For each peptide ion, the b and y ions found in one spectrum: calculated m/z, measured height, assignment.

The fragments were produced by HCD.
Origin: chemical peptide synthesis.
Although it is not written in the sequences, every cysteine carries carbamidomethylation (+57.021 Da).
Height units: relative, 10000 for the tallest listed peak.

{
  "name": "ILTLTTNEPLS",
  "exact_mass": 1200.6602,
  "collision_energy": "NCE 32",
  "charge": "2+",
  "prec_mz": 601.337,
  "masses": [106.050, 219.134, 227.175, 316.187, 328.223, 559.272, 660.320, 757.445, 886.488],
  "heights": [1851, 1655, 5625, 10000, 3279, 1394, 1805, 1053, 5625],
  "assignment": ["y(1)", "y(2)", "b(2)", "y(3)", "b(3)", "y(5)", "y(6)", "b(7)", "b(8)"]
}

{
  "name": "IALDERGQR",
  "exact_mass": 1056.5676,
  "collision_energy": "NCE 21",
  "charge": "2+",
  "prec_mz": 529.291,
  "masses": [175.119, 185.128, 258.654, 323.175, 360.199, 380.688, 413.239, 437.230, 472.749, 516.300, 542.282, 645.343, 883.463],
  "heights": [853, 254, 515, 10000, 172, 319, 826, 307, 425, 1143, 663, 867, 860],
  "assignment": ["y(1)", "b(2)", "y(4)++", "y(5)++", "y(3)", "y(6)++", "b(4)", "y(7)++", "y(8)++", "y(4)", "b(5)", "y(5)", "b(8)"]
}

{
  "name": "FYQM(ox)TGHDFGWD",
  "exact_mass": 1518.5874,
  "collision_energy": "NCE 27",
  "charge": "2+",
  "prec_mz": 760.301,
  "masses": [134.045, 311.139, 320.124, 377.146, 439.198, 498.698, 524.214, 572.232, 586.233, 600.743, 605.235, 686.767, 687.281, 693.782, 776.300, 833.321, 881.361, 934.369, 996.388, 1081.404, 1143.456, 1200.478, 1209.463, 1372.526, 1386.557],
  "heights": [1124, 4775, 4470, 1406, 3271, 831, 526, 518, 1373, 1660, 2189, 1722, 1104, 2029, 1190, 3542, 1074, 3354, 2310, 5278, 3313, 10000, 2485, 724, 203],
  "assignment": ["y(1)", "b(2)", "y(2)", "y(3)", "b(3)", "b(8)++", "y(4)", "b(9)++", "b(4)", "b(10)++", "y(10)++", "y(11)++", "b(5)", "b(11)++", "y(6)", "y(7)", "b(7)", "y(8)", "b(8)", "y(9)", "b(9)", "b(10)", "y(10)", "y(11)", "b(11)"]
}

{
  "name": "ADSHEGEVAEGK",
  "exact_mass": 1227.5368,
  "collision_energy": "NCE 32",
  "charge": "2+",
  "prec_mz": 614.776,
  "masses": [147.113, 187.071, 204.134, 333.177, 404.214, 411.162, 478.228, 503.282, 521.744, 540.205, 579.257, 689.346, 726.269, 818.389, 825.337, 896.374, 955.448, 1025.417, 1042.480],
  "heights": [3467, 1725, 10000, 2563, 2900, 3408, 5137, 1443, 8306, 3950, 1671, 6084, 3328, 4841, 3025, 2408, 1321, 1891, 1083],
  "assignment": ["y(1)", "b(2)", "y(2)", "y(3)", "y(4)", "b(4)", "y(9)++", "y(5)", "y(10)++", "b(5)", "y(11)++", "y(7)", "b(7)", "y(8)", "b(8)", "b(9)", "y(9)", "b(10)", "y(10)"]
}

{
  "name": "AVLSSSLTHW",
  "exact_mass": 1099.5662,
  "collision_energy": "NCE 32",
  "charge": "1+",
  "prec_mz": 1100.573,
  "masses": [171.113, 205.097, 284.197, 342.156, 371.229, 443.204, 545.293, 556.288, 643.320, 658.377, 730.352, 759.425, 817.384, 896.484, 930.468],
  "heights": [636, 312, 1154, 10000, 943, 4158, 1018, 1143, 1166, 362, 1343, 1614, 1256, 2773, 1104],
  "assignment": ["b(2)", "y(1)", "b(3)", "y(2)", "b(4)", "y(3)", "b(6)", "y(4)", "y(5)", "b(7)", "y(6)", "b(8)", "y(7)", "b(9)", "y(8)"]
}

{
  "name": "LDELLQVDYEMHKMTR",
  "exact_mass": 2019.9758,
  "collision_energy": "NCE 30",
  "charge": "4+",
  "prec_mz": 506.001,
  "masses": [175.119, 229.118, 276.167, 336.684, 358.161, 402.204, 407.207, 437.206, 466.726, 471.245, 535.302, 548.257, 584.329, 605.771, 655.305, 672.361, 712.388, 719.334, 775.876, 803.401, 932.444, 1095.507, 1210.534],
  "heights": [1025, 2100, 293, 943, 6958, 1284, 1475, 190, 1278, 5127, 2422, 5024, 1676, 10000, 7231, 2607, 673, 1140, 274, 1847, 872, 201, 260],
  "assignment": ["y(1)", "b(2)", "y(2)", "y(5)++", "b(3)", "y(6)++", "y(3)", "y(10)+++", "y(7)++", "b(4)", "y(4)", "y(8)++", "b(5)", "y(9)++", "y(10)++", "y(5)", "b(6)", "y(11)++", "y(12)++", "y(6)", "y(7)", "y(8)", "y(9)"]
}